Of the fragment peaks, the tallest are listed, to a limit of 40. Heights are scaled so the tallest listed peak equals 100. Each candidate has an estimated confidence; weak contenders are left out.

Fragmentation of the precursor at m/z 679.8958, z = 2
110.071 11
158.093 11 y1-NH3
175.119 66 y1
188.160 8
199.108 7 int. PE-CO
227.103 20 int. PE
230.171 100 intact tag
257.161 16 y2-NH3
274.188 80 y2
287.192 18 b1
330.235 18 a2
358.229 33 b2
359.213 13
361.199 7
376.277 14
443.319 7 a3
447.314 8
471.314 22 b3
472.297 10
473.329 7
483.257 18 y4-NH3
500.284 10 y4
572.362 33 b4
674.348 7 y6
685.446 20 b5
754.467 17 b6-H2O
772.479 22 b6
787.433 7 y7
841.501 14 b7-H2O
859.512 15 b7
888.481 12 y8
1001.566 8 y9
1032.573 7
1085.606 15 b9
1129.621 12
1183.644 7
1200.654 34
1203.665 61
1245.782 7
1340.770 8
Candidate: (tmt)-GALTLSSPEVR, probability 99%
Molecular formula: C56[13C]4H104N15[15N]O19; Explained intensity: 74%; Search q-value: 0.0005; Protein's organism: Homo sapiens

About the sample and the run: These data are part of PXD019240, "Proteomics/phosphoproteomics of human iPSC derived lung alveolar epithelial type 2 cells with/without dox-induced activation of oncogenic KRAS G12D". Organism of origin: Homo sapiens. The sample: strain: iPSC line with NKX2-1 GFP and SFTPC tdTomato reporters; material: iPSC-derived alveolar epithelial type 2 cells; genotype: doxycycline-inducible KRAS G12D in AAVS1; extract: whole proteome; tmt mix: doxycycline vs vehicle. The protease used was trypsin. Instrument for these spectra: Q Exactive HF-X. These are deconvoluted peaks, so an ion of higher charge, the precursor included, can appear at its 1+ m/z.